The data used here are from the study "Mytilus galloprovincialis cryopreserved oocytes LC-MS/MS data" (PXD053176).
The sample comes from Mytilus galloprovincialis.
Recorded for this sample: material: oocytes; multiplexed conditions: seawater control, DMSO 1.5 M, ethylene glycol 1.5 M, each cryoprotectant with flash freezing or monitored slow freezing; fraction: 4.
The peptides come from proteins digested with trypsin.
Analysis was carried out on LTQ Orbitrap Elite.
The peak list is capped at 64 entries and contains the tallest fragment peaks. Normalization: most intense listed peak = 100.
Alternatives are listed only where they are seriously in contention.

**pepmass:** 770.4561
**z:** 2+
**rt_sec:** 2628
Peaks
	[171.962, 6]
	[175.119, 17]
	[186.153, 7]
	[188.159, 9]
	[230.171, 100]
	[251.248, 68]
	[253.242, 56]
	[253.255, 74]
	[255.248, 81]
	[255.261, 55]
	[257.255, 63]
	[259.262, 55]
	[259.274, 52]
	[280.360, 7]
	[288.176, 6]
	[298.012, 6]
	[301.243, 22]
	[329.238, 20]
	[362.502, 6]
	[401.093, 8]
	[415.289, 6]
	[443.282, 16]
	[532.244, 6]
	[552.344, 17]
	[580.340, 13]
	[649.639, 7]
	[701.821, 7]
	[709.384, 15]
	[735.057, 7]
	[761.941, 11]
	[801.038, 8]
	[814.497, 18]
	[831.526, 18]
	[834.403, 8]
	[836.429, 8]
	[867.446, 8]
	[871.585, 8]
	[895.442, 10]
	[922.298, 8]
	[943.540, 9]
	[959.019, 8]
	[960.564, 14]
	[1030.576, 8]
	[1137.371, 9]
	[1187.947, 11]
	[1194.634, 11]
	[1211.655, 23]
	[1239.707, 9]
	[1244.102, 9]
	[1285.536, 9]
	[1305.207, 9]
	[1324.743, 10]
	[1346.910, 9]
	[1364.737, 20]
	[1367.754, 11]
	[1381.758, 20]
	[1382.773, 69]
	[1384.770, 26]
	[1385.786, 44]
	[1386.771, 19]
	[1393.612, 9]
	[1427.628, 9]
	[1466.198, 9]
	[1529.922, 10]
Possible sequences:
#1 [TMT6plex]-VNHEGEIK[TMT6plex]R (0.99)
Modified residues: a TMT 6/10/11-plex tag on the N-terminus and a TMT 6/10/11-plex tag on K8
Share of listed intensity explained: 25%
Bonds covered: 6 of 8
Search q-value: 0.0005
Source protein: Vitellinogen open beta-sheet domain-containing protein (MGAL_10B011716, A0A8B6HL13)
Residues: 1981-1989
Species: Mytilus galloprovincialis
Measured neutral mass: 1538.898 Da
Assignments: 175.119 y1+ | 831.526 y5+ | 960.564 y6+ | 329.238 b1+ | 443.282 b2+ | 580.340 b3+ | 709.384 b4+ | 895.442 b6+ | 814.497 y5-NH3+ | 943.540 y6-NH3+ | 1194.634 y8-NH3+ | 301.243 a1+ | 415.289 a2+ | 552.344 a3+ | 867.446 a6+ | 761.941 prec-NH3++ | 230.171 intact tag